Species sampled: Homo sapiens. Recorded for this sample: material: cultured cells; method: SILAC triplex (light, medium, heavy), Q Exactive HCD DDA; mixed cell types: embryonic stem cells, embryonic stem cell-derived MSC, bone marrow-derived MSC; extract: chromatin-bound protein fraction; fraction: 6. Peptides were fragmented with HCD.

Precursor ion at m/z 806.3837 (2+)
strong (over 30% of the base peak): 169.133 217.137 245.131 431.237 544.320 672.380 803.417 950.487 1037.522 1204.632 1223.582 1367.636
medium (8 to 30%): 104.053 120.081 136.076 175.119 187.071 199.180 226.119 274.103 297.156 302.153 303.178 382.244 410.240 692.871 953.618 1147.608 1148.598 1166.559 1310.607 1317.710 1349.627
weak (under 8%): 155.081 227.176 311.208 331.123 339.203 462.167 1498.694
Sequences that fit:
1. IMGSGESFMQLQQR 0.99
Molecular formula: C67H110N20O22S2; Precursor mass error: -1.0 ppm; Explained intensity: 68%; Bonds covered: 13 of 13; Taxon: Homo sapiens; Precursor neutral mass: 1610.753 Da
Annotation:
y1: 175.12
y2: 303.18
y3: 431.24
y4: 544.32
y5: 672.38
y6: 803.42
y7: 950.49
y8: 1037.52
y9: 1166.56
y10: 1223.58
y11: 1310.61
y12: 1367.64
y13: 1498.69
b2: 245.13
b3: 302.15
y12-H2O: 1349.63
a2: 217.14
internal GE: 187.07
internal SGE: 274.10
internal GSGE: 331.12
immonium M: 104.05
immonium F: 120.08